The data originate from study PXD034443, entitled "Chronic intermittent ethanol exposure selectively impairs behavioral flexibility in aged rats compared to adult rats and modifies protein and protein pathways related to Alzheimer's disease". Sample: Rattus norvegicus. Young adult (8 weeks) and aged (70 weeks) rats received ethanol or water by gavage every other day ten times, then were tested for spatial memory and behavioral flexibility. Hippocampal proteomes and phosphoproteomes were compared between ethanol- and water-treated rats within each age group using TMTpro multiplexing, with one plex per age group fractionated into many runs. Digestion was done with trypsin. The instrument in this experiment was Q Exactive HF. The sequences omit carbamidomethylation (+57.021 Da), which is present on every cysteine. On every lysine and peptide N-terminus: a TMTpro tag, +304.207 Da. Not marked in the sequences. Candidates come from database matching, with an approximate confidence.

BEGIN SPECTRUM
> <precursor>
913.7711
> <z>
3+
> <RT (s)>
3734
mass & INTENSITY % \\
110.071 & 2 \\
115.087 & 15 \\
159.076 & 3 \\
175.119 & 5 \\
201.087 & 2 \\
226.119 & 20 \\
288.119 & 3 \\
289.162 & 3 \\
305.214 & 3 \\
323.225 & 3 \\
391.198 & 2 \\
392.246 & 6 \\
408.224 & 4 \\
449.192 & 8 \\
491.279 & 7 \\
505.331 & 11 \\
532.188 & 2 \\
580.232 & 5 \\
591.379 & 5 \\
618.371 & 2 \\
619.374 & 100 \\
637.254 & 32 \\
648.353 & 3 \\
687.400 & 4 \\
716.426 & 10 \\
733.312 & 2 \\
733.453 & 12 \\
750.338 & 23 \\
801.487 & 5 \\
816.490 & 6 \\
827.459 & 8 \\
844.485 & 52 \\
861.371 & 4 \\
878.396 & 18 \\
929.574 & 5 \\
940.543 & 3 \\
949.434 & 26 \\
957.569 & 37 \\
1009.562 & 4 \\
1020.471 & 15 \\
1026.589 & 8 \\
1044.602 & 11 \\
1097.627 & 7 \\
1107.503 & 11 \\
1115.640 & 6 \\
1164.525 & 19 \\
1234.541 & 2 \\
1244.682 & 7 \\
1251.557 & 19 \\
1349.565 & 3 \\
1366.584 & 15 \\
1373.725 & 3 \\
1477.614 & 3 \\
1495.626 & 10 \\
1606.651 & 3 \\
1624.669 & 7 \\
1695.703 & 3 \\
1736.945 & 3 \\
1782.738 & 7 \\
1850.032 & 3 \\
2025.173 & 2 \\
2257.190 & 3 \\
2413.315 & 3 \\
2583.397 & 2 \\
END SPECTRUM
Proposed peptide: SLNPQISAEEDSGSAAQLGMCNR - confident
Modifications: only the fixed ones
Chemical formula: C104[13C]7H184N32[15N]2O42S2
Calculated mass: 2738.2924 Da
Mass error: -0.4 ppm
Intensity explained: 87%
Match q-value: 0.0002
Protein: Huntingtin (Htt, P51111)
Observed mass: 2738.291 Da
Assigned peaks: y1 175.119 | y2 289.162 | y3 449.192 | y4 580.232 | y5 637.254 | y6 750.338 | y7 878.396 | y8 949.434 | y9 1020.471 | y10 1107.503 | y11 1164.525 | y12 1251.557 | y13 1366.584 | y14 1495.626 | y15 1624.669 | y16 1695.703 | y17 1782.738 | b1 392.246 | b2 505.331 | b3 619.374 | b4 716.426 | b5 844.485 | b6 957.569 | b7 1044.602 | b8 1115.640 | b9 1244.682 | b10 1373.725 | y6-NH3 733.312 | y7-NH3 861.371 | y12-NH3 1234.541 | y13-NH3 1349.565 | y14-H2O 1477.614 | y15-H2O 1606.651 | b5-NH3 827.459 | b6-NH3 940.543 | b7-H2O 1026.589 | b8-H2O 1097.627 | a3 591.379 | a5 816.490 | a6 929.574 | int SA 159.076 | int AE 201.087 | int PQ 226.119 | int SAE 288.119 | intact tag 305.214